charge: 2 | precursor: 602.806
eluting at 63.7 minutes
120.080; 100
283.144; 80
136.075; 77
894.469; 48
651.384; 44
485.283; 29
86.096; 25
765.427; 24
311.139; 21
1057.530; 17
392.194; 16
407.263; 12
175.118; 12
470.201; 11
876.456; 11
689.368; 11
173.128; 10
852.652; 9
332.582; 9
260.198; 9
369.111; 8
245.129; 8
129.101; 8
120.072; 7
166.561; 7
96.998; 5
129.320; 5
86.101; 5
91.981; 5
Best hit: FYENPFFLK
Estimated probability: 99%
Modified residues: none
Share of listed intensity explained: 79%
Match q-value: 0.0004
Order not shown by the fragments: P5-F6, L8-K9
Ions assigned: 86.096: immonium L/I; 120.080: immonium F; 129.101: y1-H2O; 136.075: immonium Y; 245.129: int. PF; 260.198: y2; 283.144: a2; 311.139: b2; 392.194: int. PFF; 407.263: y3; 651.384: y5; 765.427: y6; 876.456: y7-H2O; 894.469: y7; 1057.530: y8

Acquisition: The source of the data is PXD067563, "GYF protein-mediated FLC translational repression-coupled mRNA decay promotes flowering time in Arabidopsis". The sample was obtained from Arabidopsis thaliana. The digesting enzyme was trypsin. The instrument was Orbitrap Eclipse, and the fragmentation method was HCD.